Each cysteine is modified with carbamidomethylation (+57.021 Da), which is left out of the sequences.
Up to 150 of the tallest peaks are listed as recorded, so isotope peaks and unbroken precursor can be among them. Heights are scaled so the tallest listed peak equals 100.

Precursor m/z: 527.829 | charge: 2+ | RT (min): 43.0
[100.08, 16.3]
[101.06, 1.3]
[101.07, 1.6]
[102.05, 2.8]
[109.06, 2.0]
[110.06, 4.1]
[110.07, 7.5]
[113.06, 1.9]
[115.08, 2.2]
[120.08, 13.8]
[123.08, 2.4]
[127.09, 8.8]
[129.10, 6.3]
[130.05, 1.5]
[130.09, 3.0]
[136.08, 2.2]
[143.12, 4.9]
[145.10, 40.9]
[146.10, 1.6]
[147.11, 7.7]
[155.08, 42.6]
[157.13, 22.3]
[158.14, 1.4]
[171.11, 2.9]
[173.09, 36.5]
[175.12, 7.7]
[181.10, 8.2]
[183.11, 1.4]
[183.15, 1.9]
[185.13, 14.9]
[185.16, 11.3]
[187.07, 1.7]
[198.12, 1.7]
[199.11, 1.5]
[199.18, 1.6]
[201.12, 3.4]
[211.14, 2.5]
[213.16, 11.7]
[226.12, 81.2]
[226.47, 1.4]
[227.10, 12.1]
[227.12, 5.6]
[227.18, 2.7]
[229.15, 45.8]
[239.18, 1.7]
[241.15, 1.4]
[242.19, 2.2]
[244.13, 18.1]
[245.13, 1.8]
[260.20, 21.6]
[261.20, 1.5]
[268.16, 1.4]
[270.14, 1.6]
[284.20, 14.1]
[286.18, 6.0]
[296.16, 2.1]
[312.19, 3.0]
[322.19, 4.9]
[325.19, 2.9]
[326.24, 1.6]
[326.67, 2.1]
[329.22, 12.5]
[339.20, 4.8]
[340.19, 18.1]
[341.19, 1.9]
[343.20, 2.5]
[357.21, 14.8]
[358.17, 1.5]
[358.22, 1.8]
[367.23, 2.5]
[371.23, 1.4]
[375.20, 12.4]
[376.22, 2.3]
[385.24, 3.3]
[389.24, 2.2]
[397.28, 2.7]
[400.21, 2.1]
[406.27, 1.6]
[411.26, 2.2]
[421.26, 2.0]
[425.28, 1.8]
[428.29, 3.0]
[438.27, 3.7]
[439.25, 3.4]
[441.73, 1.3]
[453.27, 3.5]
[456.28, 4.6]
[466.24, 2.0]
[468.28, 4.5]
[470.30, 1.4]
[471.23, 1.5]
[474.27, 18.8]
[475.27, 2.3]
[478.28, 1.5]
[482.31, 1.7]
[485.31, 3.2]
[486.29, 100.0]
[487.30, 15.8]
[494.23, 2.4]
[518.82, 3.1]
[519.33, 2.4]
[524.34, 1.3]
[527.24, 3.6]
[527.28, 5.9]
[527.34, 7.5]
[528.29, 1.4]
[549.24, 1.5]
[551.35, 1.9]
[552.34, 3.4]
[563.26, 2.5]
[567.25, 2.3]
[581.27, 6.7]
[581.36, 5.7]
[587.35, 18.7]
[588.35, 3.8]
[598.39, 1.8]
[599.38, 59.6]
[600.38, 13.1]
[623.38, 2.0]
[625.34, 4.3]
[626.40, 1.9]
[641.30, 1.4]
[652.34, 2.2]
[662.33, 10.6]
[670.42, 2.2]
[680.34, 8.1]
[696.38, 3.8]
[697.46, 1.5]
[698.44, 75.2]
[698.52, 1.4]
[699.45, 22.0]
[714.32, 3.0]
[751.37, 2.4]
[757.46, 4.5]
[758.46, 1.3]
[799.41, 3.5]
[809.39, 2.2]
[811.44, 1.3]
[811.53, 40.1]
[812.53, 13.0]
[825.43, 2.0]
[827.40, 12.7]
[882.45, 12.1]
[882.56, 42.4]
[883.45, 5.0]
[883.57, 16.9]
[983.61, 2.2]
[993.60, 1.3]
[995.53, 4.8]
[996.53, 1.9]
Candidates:
* ATALVLPELK - secure, 99%
Chemical formula: C49H87N11O14; Calculated mass: 1053.6434 Da; Matched intensity: 69%; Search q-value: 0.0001; Protein match: Type I glyceraldehyde-3-phosphate dehydrogenase (gap, A0ABZ1TXQ8); Residues: 216-225; Observed mass: 1053.643 Da; Order not fixed by the main ion series: none
Peaks accounted for:
| m/z | ion |
|---|---|
| 147.11 | y1 |
| 260.20 | y2 |
| 389.24 | y3 |
| 486.29 | y4 |
| 599.38 | y5 |
| 698.44 | y6 |
| 811.53 | y7 |
| 406.27 | y7++ |
| 882.56 | y8 |
| 983.61 | y9 |
| 173.09 | b2 |
| 244.13 | b3 |
| 357.21 | b4 |
| 456.28 | b5 |
| 129.10 | y1-H2O |
| 130.09 | y1-NH3 |
| 242.19 | y2-H2O |
| 371.23 | y3-H2O |
| 468.28 | y4-H2O |
| 581.36 | y5-H2O |
| 155.08 | b2-H2O |
| 226.12 | b3-H2O |
| 339.20 | b4-H2O |
| 438.27 | b5-H2O |
| 551.35 | b6-H2O |
| 145.10 | a2 |
| 329.22 | a4 |
| 428.29 | a5 |
| 518.82 | p-H2O++ |
| 157.13 | int. AL-CO |
| 183.15 | int. LP-CO |
| 185.13 | int. AL |
| 185.16 | int. LV-CO |
| 199.11 | int. PE-CO |
| 211.14 | int. LP |
| 213.16 | int. LV |
| 227.10 | int. PE |
| 268.16 | int. TAL-H2O |
| 284.20 | int. ALV |
| 286.18 | int. TAL |
| 326.24 | int. LVL |
| 340.19 | int. LPE |
| 385.24 | int. TALV |
| 397.28 | int. ALVL |
| 439.25 | int. VLPE |
| 453.27 | int. LPEL |
| 102.05 | Imm-E |
| 146.10 | a2 isotope |
| 158.14 | int. AL-CO isotope |
| 227.12 | b3-H2O isotope |
| 245.13 | b3 isotope |
| 261.20 | y2 isotope |
| 341.19 | int. LPE isotope |
| 358.22 | b4 isotope |
| 487.30 | y4 isotope |
| 519.33 | p-H2O++ isotope |
| 600.38 | y5 isotope |
| 699.45 | y6 isotope |
| 812.53 | y7 isotope |
| 883.57 | y8 isotope |

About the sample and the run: The peptides come from proteins digested with trypsin. Precursors were fragmented using HCD; instrument: Orbitrap Exploris 480.